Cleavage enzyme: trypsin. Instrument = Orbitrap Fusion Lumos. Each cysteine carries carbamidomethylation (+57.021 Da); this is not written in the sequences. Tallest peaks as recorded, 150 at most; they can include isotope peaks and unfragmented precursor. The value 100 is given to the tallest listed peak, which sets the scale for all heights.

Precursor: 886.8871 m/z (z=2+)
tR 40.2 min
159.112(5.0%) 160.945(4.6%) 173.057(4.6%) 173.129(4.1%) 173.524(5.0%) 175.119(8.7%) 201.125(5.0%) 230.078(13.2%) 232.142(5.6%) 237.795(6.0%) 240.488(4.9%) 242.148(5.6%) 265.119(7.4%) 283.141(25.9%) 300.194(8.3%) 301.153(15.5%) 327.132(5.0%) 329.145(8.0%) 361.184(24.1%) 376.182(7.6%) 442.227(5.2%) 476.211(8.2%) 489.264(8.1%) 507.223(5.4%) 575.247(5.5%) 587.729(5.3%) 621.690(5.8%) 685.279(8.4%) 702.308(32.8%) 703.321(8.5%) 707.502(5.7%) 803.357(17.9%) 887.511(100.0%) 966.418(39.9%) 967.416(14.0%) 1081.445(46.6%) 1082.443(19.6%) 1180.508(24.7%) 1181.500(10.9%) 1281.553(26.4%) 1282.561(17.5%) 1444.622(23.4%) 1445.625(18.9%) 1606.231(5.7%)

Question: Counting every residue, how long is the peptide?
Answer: Length: 16 residues.

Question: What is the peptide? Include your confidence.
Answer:
1. GDGVYTVDYTPEDEGR (very high, 99%)

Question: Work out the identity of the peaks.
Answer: 173.057 (b2), 173.129 (internal-TV-CO), 175.119 (y1), 201.125 (internal-TV), 230.078 (b3), 232.142 (y2), 265.119 (internal-YT), 301.153 (a4), 329.145 (b4), 361.184 (y3), 476.211 (y4), 575.247 (b6-H2O), 685.279 (y6-NH3), 702.308 (y6), 803.357 (y7), 966.418 (y8), 967.416 (y8+i), 1081.445 (y9), 1082.443 (y9+i), 1180.508 (y10), 1281.553 (y11), 1282.561 (y11+i), 1444.622 (y12), 1445.625 (y12+i)

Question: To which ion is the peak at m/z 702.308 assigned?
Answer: For m/z 702.308, the assignment is y6: the last 6 residues (PEDEGR), charge 1+.

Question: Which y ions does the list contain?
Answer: y1, y2, y3, y4, y6, y7, y8, y9, y10, y11 and y12.